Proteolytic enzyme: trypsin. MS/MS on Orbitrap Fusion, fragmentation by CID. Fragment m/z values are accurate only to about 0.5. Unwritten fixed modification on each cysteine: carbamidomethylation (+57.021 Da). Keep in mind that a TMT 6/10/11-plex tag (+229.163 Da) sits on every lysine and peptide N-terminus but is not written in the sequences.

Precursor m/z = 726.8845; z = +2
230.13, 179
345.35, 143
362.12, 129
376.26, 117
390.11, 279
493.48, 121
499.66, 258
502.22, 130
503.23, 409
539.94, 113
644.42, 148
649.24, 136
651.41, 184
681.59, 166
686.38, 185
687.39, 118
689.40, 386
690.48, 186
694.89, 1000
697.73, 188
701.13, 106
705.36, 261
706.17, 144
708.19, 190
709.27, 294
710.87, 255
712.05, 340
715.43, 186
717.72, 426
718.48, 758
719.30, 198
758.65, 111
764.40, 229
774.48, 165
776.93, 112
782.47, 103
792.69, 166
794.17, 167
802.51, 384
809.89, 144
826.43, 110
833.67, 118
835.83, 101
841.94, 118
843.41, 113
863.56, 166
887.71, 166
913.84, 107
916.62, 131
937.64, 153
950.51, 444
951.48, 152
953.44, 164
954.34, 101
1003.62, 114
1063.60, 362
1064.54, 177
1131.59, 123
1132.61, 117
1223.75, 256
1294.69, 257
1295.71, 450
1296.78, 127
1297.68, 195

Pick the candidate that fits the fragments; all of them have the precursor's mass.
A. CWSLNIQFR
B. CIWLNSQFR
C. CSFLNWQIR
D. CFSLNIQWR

Select B (CIWLNSQFR).

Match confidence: secure, 99%
Peak annotations: 390.11 b1, 503.23 b2, 651.41 y5, 689.40 b3, 690.48 b3 13C, 717.72 precursor-H2O^2+, 764.40 y6, 774.48 a4, 802.51 b4, 916.62 b5, 950.51 y7, 951.48 y7 13C, 1003.62 b6, 1063.60 y8, 1064.54 y8 13C, 1131.59 b7